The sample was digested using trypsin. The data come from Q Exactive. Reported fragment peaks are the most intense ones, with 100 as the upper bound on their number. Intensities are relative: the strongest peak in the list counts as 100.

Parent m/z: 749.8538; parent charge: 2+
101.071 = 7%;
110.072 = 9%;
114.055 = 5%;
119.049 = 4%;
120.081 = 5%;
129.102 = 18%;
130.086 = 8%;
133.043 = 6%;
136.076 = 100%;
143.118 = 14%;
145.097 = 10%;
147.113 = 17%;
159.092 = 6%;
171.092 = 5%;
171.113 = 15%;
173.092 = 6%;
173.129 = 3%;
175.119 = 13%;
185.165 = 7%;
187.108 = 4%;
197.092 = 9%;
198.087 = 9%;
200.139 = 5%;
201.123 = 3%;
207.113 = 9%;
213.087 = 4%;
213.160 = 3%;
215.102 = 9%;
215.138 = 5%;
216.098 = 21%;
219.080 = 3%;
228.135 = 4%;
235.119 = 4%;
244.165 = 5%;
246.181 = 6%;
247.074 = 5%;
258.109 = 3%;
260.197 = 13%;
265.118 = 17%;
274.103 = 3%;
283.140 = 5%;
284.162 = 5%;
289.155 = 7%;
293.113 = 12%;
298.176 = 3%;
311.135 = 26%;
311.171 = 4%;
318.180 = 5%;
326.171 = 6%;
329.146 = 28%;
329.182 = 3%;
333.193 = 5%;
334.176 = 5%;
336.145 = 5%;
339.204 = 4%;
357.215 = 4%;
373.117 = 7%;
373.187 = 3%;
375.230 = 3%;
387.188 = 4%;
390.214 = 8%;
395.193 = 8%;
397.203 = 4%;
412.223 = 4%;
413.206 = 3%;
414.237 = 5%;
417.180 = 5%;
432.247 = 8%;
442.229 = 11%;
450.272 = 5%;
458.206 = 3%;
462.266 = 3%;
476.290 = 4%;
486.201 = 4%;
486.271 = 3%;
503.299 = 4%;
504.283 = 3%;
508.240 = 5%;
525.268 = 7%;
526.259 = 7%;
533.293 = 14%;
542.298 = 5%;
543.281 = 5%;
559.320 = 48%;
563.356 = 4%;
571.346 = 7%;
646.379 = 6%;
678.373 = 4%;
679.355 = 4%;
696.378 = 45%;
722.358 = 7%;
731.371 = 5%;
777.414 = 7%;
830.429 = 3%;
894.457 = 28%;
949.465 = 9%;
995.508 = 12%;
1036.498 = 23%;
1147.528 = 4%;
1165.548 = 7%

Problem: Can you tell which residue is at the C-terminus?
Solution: Lysine, K.

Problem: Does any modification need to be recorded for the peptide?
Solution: No modifications to list.

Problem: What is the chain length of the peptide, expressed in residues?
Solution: Its length is 14 residues.

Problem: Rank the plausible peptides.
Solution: {"VAYESGDMLTGDLK": 0.99}

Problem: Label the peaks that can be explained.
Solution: 129.102 y1-H2O | 130.086 y1-NH3 | 136.076 Y immonium | 143.118 a2 | 147.113 y1 | 171.113 b2 | 260.197 y2 | 274.103 internal ESG | 334.176 b3 | 357.215 y3-H2O | 387.188 internal LTGD | 414.237 y4-H2O | 417.180 internal GDML | 432.247 y4 | 533.293 y5 | 646.379 y6 | 777.414 y7 | 949.465 y9 | 1036.498 y10 | 1147.528 y11-H2O | 1165.548 y11

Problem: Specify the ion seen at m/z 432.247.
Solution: The identity of the m/z 432.247 peak is y4: the last 4 residues (GDLK), charge 1+.

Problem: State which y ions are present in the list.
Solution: y1, y2, y4, y5, y6, y7, y9, y10 and y11.

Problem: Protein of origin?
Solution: Tryptophan--tRNA ligase, cytoplasmic (trp-5, Q1K6W9), residues 377 to 390.